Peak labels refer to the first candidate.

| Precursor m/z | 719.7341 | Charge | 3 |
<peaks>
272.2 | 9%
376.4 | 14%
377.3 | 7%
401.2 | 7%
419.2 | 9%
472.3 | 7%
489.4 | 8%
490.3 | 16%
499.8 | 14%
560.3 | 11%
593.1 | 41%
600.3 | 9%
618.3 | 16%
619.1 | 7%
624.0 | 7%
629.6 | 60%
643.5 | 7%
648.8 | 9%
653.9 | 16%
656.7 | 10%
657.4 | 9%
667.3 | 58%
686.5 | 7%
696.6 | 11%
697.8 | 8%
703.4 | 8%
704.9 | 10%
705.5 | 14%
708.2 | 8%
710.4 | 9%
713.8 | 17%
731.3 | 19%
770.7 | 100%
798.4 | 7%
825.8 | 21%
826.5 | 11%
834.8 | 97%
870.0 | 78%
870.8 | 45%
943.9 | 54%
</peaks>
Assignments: {"376.4": "y1", "489.4": "y2", "560.3": "y3", "798.4": "y5", "499.8": "y7++", "593.1": "y9++", "656.7": "y10++", "770.7": "y12++", "870.0": "y14++", "943.9": "y15++", "629.6": "y15+++", "667.3": "y16+++", "272.2": "b3", "419.2": "b4", "490.3": "b5", "618.3": "b6", "731.3": "b7", "704.9": "y11-H2O++", "401.2": "b4-H2O", "600.3": "b6-H2O", "703.4": "a7", "834.8": "y13++ or b16++", "619.1": "b6 13C"}
Best hit: SALFAQINQGESITHALK[TMT6plex]
Confidence: secure
Mods: a TMT 6/10/11-plex tag on K18; Molecular formula: C93[13C]4H158N25[15N]O29; Intensity explained: 76%; Protein: Adenylyl cyclase-associated protein 1 (Cap1, P40124); Measured neutral mass: 2156.180 Da

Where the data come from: The study's record names Homo sapiens and Mus musculus. Sample conditions: material: sorted blood reticulocytes; method: TMT multiplexed, SPS-MS3 with FAIMS; fraction: BPRP fraction 06. Cleaved with trypsin. Precursor fragmentation: CID. Fragment m/z values are accurate only to about 0.5.